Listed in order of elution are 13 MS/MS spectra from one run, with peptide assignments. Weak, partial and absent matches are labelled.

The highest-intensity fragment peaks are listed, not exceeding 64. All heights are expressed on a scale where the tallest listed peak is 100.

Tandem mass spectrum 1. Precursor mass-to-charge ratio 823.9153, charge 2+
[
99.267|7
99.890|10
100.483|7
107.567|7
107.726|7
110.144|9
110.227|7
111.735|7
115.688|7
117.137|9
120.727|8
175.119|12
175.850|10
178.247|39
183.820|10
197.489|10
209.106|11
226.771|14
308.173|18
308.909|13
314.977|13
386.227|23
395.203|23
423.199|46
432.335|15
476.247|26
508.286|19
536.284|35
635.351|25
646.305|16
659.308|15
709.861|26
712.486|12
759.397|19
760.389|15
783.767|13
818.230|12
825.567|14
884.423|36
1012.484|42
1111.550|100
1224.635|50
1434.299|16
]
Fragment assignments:
- 175.119: y1
- 476.247: y4
- 884.423: y8
- 1012.484: y9
- 1111.550: y10
- 1224.635: y11
- 709.861: y13++
- 423.199: b4
- 536.284: b5
- 635.351: b6
- 395.203: a4
- 508.286: a5
- 308.173: int(GHI)
First choice: LDGHIVQGHVDETAR - 99%
Formula: C69H111N23O24
Monoisotopic mass: 1645.8172 Da

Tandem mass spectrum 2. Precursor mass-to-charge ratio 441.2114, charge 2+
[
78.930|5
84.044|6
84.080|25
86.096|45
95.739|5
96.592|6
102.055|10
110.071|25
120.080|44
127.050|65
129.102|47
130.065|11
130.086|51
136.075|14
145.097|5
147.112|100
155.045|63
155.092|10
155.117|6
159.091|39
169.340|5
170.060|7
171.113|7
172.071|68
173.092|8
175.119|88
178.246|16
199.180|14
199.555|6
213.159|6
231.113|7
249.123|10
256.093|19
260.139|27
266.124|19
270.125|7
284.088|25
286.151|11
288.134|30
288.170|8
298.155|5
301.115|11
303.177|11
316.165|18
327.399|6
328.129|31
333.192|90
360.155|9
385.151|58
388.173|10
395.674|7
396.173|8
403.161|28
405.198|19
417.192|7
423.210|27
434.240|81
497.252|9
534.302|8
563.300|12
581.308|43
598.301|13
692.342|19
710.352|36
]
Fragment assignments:
- 147.112: y1
- 333.192: y2
- 434.240: y3
- 581.308: y4
- 710.352: y5
- 172.071: b2
- 301.115: b3
- 129.102: y1-H2O
- 130.086: y1-NH3
- 316.165: y2-NH3
- 563.300: y4-H2O
- 692.342: y5-H2O
- 155.045: b2-NH3
- 284.088: b3-NH3
- 231.113: int(FT-H2O)
- 249.123: int(FT)
- 260.139: int(TW-CO)
- 270.125: int(TW-H2O)
- 288.134: int(TW)
- 84.044: imm. E-H2O
- 84.080: imm. K-NH3
- 102.055: imm. E
- 120.080: imm. F
- 159.091: imm. W
First choice: GNEFTWK - 99%
Formula: C41H56N10O12
Monoisotopic mass: 880.4079 Da

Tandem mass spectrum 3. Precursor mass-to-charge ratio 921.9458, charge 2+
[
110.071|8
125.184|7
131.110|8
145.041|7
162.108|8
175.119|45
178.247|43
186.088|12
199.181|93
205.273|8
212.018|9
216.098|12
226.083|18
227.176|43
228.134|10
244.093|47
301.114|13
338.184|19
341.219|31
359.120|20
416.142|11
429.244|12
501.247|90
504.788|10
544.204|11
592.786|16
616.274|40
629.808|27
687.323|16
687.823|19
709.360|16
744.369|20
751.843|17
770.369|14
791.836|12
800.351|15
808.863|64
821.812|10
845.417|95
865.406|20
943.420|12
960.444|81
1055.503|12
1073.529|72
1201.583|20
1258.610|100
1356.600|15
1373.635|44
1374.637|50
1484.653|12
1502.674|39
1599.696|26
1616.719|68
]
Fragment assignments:
- 175.119: y1
- 338.184: y2
- 501.247: y3
- 616.274: y4
- 744.369: y5
- 845.417: y6
- 960.444: y7
- 1073.529: y8
- 1201.583: y9
- 1258.610: y10
- 629.808: y10++
- 1373.635: y11
- 687.323: y11++
- 1502.674: y12
- 751.843: y12++
- 1616.719: y13
- 808.863: y13++
- 865.406: y14++
- 227.176: b2
- 341.219: b3
- 770.369: b7
- 943.420: y7-NH3
- 592.786: y9-NH3++
- 1356.600: y11-NH3
- 1599.696: y13-NH3
- 800.351: y13-NH3++
- 199.181: a2
- 186.088: int(GQ)
- 216.098: int(NE-CO)
- 226.083: int(NE-H2O)
- 228.134: int(IN)
- 244.093: int(NE)
- 301.114: int(DGQ)
- 359.120: int(NED)
- 416.142: int(NEDG)
- 687.823: y11++ isotope
- 1374.637: y11 isotope
First choice: IINEDGQLDTKDYYR - 99%
Formula: C80H123N21O29
Monoisotopic mass: 1841.8796 Da

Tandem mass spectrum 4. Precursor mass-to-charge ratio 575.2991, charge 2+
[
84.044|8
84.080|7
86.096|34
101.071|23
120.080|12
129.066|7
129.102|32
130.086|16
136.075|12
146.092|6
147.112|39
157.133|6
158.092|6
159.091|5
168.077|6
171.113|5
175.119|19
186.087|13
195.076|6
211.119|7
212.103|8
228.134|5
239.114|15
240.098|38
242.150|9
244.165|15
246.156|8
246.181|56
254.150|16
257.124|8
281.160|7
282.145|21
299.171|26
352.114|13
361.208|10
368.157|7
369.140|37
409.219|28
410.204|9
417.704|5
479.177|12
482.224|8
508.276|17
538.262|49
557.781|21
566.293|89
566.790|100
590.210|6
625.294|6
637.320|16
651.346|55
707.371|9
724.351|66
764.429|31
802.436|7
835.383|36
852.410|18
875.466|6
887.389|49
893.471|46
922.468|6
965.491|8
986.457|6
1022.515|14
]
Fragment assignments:
- 175.119: y1
- 246.156: y2
- 409.219: y3
- 538.262: y4
- 651.346: y5
- 764.429: y6
- 893.471: y7
- 257.124: b2
- 158.092: y1-NH3
- 875.466: y7-H2O
- 239.114: b2-H2O
- 240.098: b2-NH3
- 368.157: b3-H2O
- 369.140: b3-NH3
- 482.224: b4-NH3
- 724.351: b6-NH3
- 101.071: a1
- 566.293: precursor-H2O++
- 566.790: precursor-NH3++
- 84.044: imm. E-H2O
- 86.096: imm. L/I
- 136.075: imm. Y
First choice: QQELLEYAR - 99%
Formula: C50H80N14O17
Monoisotopic mass: 1148.5826 Da
Further peaks fit a co-eluting peptide: QGLQSEFDVK (2+, m/z 575.79): y1 147.112, b2 186.087, y2 246.181, b3 299.171, y3 361.208, y4 508.276, y5 637.320, y7 852.410, y8 965.491, y9 1022.515

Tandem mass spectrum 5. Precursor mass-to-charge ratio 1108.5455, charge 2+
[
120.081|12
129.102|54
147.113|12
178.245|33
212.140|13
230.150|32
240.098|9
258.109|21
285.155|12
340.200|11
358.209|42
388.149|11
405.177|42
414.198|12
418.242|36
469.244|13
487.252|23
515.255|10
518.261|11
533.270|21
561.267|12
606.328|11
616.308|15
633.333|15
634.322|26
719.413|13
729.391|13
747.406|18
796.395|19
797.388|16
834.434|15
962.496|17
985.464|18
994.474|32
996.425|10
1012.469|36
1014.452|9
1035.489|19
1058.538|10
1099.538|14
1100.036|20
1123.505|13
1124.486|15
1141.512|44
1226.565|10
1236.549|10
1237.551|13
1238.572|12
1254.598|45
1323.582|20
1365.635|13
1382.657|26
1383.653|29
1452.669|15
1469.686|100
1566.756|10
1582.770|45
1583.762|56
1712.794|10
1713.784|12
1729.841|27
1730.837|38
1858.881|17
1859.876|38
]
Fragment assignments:
- 147.113: y1
- 418.242: y3
- 633.333: y5
- 796.395: y6
- 1012.469: y8
- 1141.512: y9
- 1254.598: y10
- 1382.657: y11
- 1469.686: y12
- 1582.770: y13
- 1729.841: y14
- 1858.881: y15
- 230.150: b2
- 358.209: b3
- 487.252: b4
- 634.322: b5
- 747.406: b6
- 834.434: b7
- 962.496: b8
- 1583.762: b13
- 1035.489: b17++
- 129.102: y1-H2O
- 515.255: y4-NH3
- 1123.505: y9-H2O
- 1124.486: y9-NH3
- 1365.635: y11-NH3
- 1452.669: y12-NH3
- 985.464: y16-NH3++
- 212.140: b2-H2O
- 340.200: b3-H2O
- 469.244: b4-H2O
- 616.308: b5-H2O
- 729.391: b6-H2O
- 606.328: a5
- 719.413: a6
- 1099.538: precursor-H2O++
- 1100.036: precursor-NH3++
- 240.098: int(QE-H2O)
- 258.109: int(QE)
- 405.177: int(QEF)
- 518.261: int(QEFL)
- 533.270: int(KQEF)
- 120.081: imm. F
- 1383.653: y11 isotope
- 1730.837: y14 isotope
First choice: TKQEFLSQIESEYTNRDK - 99%
Formula: C95H150N26O35
Monoisotopic mass: 2215.0757 Da

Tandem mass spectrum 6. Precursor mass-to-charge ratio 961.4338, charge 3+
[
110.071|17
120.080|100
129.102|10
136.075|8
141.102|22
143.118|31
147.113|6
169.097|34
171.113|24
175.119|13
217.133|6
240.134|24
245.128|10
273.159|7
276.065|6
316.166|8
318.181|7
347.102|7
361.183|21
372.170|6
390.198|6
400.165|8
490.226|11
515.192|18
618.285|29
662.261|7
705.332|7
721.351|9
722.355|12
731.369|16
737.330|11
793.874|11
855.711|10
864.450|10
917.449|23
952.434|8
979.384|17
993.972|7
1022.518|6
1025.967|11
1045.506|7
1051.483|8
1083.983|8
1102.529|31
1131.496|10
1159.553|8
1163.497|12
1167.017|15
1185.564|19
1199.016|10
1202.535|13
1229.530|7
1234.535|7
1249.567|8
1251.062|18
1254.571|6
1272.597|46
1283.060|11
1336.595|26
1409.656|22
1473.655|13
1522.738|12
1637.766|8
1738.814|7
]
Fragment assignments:
- 175.119: y1
- 361.183: y3
- 490.226: y4
- 618.285: y5
- 731.369: y6
- 917.449: y7
- 1045.506: y8
- 1102.529: y9
- 1249.567: y10
- 1336.595: y11
- 1473.655: y12
- 737.330: y12++
- 793.874: y13++
- 952.434: y16++
- 1025.967: y17++
- 1163.497: y19++
- 1199.016: y20++
- 1234.535: y21++
- 1283.060: y22++
- 855.711: y22+++
- 171.113: b2
- 318.181: b3
- 1185.564: y10-CH4SO
- 1272.597: y11-CH4SO
- 1409.656: y12-CH4SO
- 705.332: y12-CH4SO++
- 1522.738: y13-CH4SO
- 1637.766: y14-CH4SO
- 1738.814: y15-CH4SO
- 993.972: y17-CH4SO++
- 1131.496: y19-CH4SO++
- 1167.017: y20-CH4SO++
- 1202.535: y21-CH4SO++
- 1251.062: y22-CH4SO++
- 143.118: a2
- 141.102: int(PA-CO)
- 169.097: int(PA)
- 217.133: int(FP-CO)
- 240.134: int(PAA)
- 245.128: int(FP)
- 276.065: int(C(cam)D)
- 316.166: int(FPA)
- 347.102: int(AC(cam)D)
- 400.165: int(PAAC(cam))
- 515.192: int(PAAC(cam)D)
- 662.261: int(PAAC(cam)DF)
- 110.071: imm. H
- 120.080: imm. F
First choice: GIFPAAC(cam)DFTTDLHSM(ox)GQWIQEGER - 99%
Formula: C125H184N34O41S2
Monoisotopic mass: 2881.2800 Da
Protein match: Glucose-6-phosphate isomerase (pgi, A0A2G9IE43)
Taxon: Prevotella intermedia

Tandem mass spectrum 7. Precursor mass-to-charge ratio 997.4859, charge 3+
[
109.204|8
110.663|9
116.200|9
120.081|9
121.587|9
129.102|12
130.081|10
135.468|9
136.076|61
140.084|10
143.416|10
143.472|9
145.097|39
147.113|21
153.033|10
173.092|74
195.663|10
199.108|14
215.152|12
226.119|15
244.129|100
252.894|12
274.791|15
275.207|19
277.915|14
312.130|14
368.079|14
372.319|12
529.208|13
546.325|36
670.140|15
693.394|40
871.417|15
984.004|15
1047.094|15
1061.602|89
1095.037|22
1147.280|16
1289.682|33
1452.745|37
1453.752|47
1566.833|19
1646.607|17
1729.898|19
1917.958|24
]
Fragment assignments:
- 147.113: y1
- 275.207: y2
- 546.325: y5
- 693.394: y6
- 1061.602: y10
- 1289.682: y12
- 1452.745: y13
- 173.092: b2
- 244.129: b3
- 129.102: y1-H2O
- 226.119: b3-H2O
- 529.208: b6-NH3
- 145.097: a2
- 120.081: imm. F
- 136.076: imm. Y
- 1453.752: y13 isotope
First choice: TAAMGNASVAAEGMYLYNNPSALFGVDKK - 90%
Formula: C131H204N34O42S2
Monoisotopic mass: 2989.4314 Da

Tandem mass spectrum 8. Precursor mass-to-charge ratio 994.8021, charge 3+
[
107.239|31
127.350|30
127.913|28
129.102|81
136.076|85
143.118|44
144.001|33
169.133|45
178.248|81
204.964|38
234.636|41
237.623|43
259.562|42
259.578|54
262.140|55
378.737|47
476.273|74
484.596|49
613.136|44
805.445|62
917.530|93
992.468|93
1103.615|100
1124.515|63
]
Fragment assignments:
- 262.140: y2
- 476.273: y4
- 917.530: y8
- 1103.615: y9
- 1124.515: b10
- 129.102: y1-H2O
- 143.118: a2
- 136.076: imm. Y
First choice: GITFHNNPNEEYDSNFWLNTITLDK - 60%

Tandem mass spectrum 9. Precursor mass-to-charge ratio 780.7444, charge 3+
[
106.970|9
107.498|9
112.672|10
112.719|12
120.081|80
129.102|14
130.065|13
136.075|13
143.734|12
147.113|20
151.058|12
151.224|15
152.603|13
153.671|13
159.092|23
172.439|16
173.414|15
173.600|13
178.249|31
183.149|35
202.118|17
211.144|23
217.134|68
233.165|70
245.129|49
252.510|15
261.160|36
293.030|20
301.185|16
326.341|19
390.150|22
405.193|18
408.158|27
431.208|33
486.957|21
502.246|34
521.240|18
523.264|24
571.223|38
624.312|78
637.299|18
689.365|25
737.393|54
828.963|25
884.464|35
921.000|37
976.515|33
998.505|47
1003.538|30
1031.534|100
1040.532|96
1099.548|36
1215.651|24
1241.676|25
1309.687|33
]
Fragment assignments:
- 523.264: y4
- 624.312: y5
- 737.393: y6
- 884.464: y7
- 998.505: y8
- 1099.548: y9
- 1309.687: y11
- 1040.532: y18++
- 261.160: b2
- 1031.534: b9
- 1241.676: b11
- 245.129: y2-NH3
- 233.165: a2
- 1003.538: a9
- 183.149: int(PL-CO)
- 211.144: int(PL)
- 120.081: imm. F
First choice: FLEGSRPLMPLTNFLTFNSR - 90%
Formula: C107H166N28O29S
Monoisotopic mass: 2339.2096 Da

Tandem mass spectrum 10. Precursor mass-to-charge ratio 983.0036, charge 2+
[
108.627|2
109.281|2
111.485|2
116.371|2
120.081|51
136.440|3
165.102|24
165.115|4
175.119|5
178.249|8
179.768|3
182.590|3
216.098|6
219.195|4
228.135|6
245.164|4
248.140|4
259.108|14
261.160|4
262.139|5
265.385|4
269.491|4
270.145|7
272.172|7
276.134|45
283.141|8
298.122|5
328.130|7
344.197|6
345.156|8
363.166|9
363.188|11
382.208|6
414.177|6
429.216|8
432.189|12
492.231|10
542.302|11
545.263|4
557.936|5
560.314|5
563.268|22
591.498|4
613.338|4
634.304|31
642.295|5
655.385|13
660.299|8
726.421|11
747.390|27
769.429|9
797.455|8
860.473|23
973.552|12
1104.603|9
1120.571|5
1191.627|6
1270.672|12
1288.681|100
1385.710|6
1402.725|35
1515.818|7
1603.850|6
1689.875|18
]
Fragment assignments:
- 262.139: y2
- 363.188: y3
- 492.231: y4
- 563.268: y5
- 634.304: y6
- 747.390: y7
- 860.473: y8
- 973.552: y9
- 1104.603: y10
- 1191.627: y11
- 1288.681: y12
- 1515.818: y14
- 1689.875: y16
- 276.134: b2
- 363.166: b3
- 1270.672: y12-H2O
- 259.108: b2-NH3
- 345.156: b3-H2O
- 432.189: b4-H2O
- 660.299: b6-NH3
- 1385.710: b13-NH3
- 248.140: a2
- 216.098: int(QS)
- 228.135: int(LN)
- 429.216: int(PSML)
- 542.302: int(PSMLL)
- 655.385: int(PSMLLL)
- 120.081: imm. F
First choice: FQSSLNPSMLLLAAETDK - 99%
Formula: C86H141N21O29S
Monoisotopic mass: 1963.9925 Da

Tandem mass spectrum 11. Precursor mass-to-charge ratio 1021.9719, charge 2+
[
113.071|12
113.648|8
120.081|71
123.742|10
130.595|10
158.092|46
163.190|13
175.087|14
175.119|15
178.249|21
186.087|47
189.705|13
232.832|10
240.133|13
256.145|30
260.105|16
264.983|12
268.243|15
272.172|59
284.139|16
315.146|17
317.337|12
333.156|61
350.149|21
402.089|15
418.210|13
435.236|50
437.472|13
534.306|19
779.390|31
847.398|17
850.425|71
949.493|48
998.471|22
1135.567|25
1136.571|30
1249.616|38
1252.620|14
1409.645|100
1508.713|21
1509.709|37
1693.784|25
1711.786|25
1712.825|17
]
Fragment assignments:
- 175.119: y1
- 272.172: y2
- 435.236: y3
- 534.306: y4
- 779.390: y6
- 850.425: y7
- 949.493: y8
- 1135.567: y9
- 1249.616: y10
- 1409.645: y11
- 1508.713: y12
- 186.087: b2
- 333.156: b3
- 418.210: y3-NH3
- 315.146: b3-H2O
- 158.092: a2
- 260.105: int(VC(cam))
- 350.149: int(FW(ox))
- 120.081: imm. F
- 1136.571: y9 isotope
- 1509.709: y12 isotope
First choice: NAFW(ox)VC(cam)NWVANMVYPR - 99%
Formula: C94H131N25O23S2
Monoisotopic mass: 2041.9291 Da

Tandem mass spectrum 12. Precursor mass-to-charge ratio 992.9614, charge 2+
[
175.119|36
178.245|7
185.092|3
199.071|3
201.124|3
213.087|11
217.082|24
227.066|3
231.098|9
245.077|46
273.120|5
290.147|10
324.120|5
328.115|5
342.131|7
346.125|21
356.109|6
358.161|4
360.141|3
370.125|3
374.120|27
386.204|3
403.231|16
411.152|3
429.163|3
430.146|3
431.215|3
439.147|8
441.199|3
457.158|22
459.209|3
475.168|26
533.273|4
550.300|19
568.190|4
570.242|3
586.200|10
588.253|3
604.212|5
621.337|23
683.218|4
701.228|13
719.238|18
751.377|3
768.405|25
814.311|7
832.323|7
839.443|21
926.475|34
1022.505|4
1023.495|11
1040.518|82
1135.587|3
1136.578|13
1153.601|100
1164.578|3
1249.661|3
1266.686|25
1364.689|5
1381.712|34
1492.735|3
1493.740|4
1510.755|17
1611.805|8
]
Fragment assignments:
- 175.119: y1
- 290.147: y2
- 403.231: y3
- 550.300: y4
- 621.337: y5
- 768.405: y6
- 839.443: y7
- 926.475: y8
- 1040.518: y9
- 1153.601: y10
- 1266.686: y11
- 1381.712: y12
- 1510.755: y13
- 1611.805: y14
- 245.077: b2
- 374.120: b3
- 475.168: b4
- 604.212: b5
- 719.238: b6
- 832.323: b7
- 273.120: y2-NH3
- 386.204: y3-NH3
- 533.273: y4-NH3
- 751.377: y6-NH3
- 1022.505: y9-H2O
- 1023.495: y9-NH3
- 1135.587: y10-H2O
- 1136.578: y10-NH3
- 1249.661: y11-NH3
- 1364.689: y12-NH3
- 1492.735: y13-H2O
- 1493.740: y13-NH3
- 227.066: b2-H2O
- 356.109: b3-H2O
- 457.158: b4-H2O
- 586.200: b5-H2O
- 701.228: b6-H2O
- 814.311: b7-H2O
- 217.082: a2
- 346.125: a3
- 213.087: int(ET-H2O)
- 231.098: int(ET)
- 342.131: int(EET-H2O)
- 358.161: int(EDI)
- 360.141: int(EET)
- 459.209: int(TEDI)
First choice: DEETEDILNSAFAFLDR - 99%
Formula: C86H129N21O33
Monoisotopic mass: 1983.9062 Da

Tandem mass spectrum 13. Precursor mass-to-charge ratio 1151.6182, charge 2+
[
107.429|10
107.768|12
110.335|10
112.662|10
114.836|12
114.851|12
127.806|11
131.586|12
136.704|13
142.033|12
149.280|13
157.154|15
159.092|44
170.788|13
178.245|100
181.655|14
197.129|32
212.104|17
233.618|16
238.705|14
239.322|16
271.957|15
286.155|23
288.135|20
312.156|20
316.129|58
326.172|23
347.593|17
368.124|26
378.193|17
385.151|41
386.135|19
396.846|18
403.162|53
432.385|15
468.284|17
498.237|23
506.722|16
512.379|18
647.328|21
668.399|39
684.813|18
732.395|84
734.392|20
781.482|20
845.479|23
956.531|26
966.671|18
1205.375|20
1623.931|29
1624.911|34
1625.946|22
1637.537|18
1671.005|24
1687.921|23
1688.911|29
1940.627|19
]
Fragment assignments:
- 732.395: y6
- 845.479: y7
- 1687.921: y15
- 316.129: b2
- 403.162: b3
- 668.399: y6-CH4SO
- 781.482: y7-CH4SO
- 1623.931: y15-CH4SO
- 385.151: b3-H2O
- 498.237: b4-H2O
- 288.135: a2
- 326.172: int(LPD)
- 468.284: int(PVIAS)
- 159.092: imm. W
- 1688.911: y15 isotope
First choice: WESIVPVIASMMLLPDIIM(ox)K - 90%
Formula: C106H176N22O28S3
Monoisotopic mass: 2301.2187 Da

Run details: Sample origin: Prevotella intermedia ATCC 25611 = DSM 20706. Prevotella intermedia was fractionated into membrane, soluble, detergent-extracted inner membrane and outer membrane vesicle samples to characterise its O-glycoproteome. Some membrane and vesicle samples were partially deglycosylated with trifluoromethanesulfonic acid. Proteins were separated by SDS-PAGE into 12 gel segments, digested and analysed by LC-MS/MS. The proteins underwent trypsin digestion. The experiment used Orbitrap Fusion Lumos as its mass spectrometer.